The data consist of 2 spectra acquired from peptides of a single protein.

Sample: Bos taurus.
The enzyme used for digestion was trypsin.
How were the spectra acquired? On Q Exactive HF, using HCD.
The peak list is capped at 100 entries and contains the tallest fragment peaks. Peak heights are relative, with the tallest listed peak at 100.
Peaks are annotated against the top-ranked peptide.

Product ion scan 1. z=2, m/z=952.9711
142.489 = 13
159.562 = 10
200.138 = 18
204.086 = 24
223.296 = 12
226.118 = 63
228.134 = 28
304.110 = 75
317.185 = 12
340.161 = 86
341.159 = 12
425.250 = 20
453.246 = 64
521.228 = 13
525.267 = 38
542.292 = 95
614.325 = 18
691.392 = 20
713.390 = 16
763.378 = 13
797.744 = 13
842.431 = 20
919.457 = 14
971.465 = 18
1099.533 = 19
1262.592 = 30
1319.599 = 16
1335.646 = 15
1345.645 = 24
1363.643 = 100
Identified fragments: 200.14 = internal NL-CO | 226.12 = internal PQ | 228.13 = internal NL | 317.19 = y3+ | 340.16 = internal PQN | 453.25 = internal PQNL | 525.27 = y5-NH3+ | 542.29 = y5+ | 614.33 = b5+ | 713.39 = b6+ | 842.43 = b7+ | 971.47 = b8+ | 1099.53 = b9+ | 1262.59 = b10+ | 1335.65 = a11+ | 1345.65 = b11-H2O+ | 1363.64 = b11+
Rank 1: RTNEIVEEQYTPQNLA, 99%

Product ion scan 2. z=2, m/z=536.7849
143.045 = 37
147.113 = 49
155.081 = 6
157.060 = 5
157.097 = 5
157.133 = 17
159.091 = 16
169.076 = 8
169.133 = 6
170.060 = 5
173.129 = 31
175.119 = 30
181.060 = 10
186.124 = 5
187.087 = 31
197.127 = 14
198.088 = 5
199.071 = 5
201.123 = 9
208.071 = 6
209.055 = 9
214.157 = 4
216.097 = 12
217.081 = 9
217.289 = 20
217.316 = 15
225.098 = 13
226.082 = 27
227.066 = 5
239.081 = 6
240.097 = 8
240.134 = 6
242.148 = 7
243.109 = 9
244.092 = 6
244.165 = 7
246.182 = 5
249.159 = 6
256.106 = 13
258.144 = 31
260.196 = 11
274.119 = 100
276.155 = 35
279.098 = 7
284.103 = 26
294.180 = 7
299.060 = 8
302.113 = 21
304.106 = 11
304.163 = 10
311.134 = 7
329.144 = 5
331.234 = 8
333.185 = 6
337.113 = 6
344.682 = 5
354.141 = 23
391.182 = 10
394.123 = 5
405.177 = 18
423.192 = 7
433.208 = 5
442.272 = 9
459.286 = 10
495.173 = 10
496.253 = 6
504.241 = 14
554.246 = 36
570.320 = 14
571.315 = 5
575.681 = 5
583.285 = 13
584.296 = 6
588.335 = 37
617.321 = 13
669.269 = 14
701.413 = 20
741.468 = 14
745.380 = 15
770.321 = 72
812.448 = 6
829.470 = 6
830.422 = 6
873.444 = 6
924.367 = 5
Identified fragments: 147.11 = y1+ | 216.10 = a2+ | 226.08 = b2-H2O+ | 227.07 = b2-NH3+ | 244.09 = b2+ | 260.20 = y2+ | 311.13 = internal EQA-H2O | 329.14 = internal EQA | 331.23 = y3+ | 354.14 = b3-H2O+ | 442.27 = y4-NH3+ | 459.29 = y4+ | 570.32 = y5-H2O+ | 571.32 = y5-NH3+ | 588.34 = y5+ | 701.41 = y6+ | 812.45 = y7-NH3+ | 829.47 = y7+
Rank 1: ENQIEQALK, 99%

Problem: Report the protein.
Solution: Secretogranin-2 (SCG2, P20616).

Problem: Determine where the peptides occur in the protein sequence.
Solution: RTNEIVEEQYTPQNLA (180-195), ENQIEQALK (536-544).

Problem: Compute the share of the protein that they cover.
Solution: Residues covered: 25; residues in the protein: 613; coverage: 4%.